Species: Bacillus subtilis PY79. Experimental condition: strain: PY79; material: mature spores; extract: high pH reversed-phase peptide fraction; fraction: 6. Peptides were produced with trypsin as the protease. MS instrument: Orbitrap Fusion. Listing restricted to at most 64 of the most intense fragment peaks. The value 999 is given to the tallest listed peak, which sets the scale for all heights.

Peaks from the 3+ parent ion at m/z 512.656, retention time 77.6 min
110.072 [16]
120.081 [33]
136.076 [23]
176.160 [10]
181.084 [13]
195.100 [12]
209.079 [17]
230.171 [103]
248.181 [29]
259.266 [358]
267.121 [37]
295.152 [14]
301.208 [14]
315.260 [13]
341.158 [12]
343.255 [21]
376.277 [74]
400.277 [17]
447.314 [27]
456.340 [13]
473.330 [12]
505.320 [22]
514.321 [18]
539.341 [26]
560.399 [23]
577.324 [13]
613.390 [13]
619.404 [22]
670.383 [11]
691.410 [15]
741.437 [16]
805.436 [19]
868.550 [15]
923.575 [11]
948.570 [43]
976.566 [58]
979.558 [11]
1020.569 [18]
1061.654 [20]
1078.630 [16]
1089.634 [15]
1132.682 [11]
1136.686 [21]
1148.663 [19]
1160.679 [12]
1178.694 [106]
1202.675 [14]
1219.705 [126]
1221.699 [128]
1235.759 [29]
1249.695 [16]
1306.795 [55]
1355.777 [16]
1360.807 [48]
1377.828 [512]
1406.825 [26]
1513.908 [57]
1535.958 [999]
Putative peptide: (tmt)-AVNVIVEIAK(tmt) with a sodium ion in place of a proton (+21.982 Da) (unlocalised) (0.40)
Peak assignments:
110.072 [16] unknown
120.081 [33] unknown
136.076 [23] unknown
176.160 [10] unknown
181.084 [13] unknown
195.100 [12] unknown
209.079 [17] unknown
230.171 [103] cleaved tag
248.181 [29] unknown
259.266 [358] unknown
267.121 [37] unknown
295.152 [14] unknown
301.208 [14] b1
315.260 [13] unknown
341.158 [12] unknown
343.255 [21] unknown
376.277 [74] y1
400.277 [17] b2
447.314 [27] y2
456.340 [13] unknown
473.330 [12] unknown
505.320 [22] unknown
514.321 [18] b3
539.341 [26] unknown
560.399 [23] y3
577.324 [13] unknown
613.390 [13] b4
619.404 [22] unknown
670.383 [11] unknown
691.410 [15] unknown
741.437 [16] unknown
805.436 [19] unknown
868.550 [15] unknown
923.575 [11] y6
948.570 [43] a7
976.566 [58] b7
979.558 [11] unknown
1020.569 [18] unknown
1061.654 [20] unknown
1078.630 [16] unknown
1089.634 [15] unknown
1132.682 [11] unknown
1136.686 [21] y8
1148.663 [19] unknown
1160.679 [12] b9
1178.694 [106] unknown
1202.675 [14] unknown
1219.705 [126] unknown
1221.699 [128] unknown
1235.759 [29] y9
1249.695 [16] unknown
1306.795 [55] unknown
1355.777 [16] unknown
1360.807 [48] unknown
1377.828 [512] unknown
1406.825 [26] unknown
1513.908 [57] unknown
1535.958 [999] precursor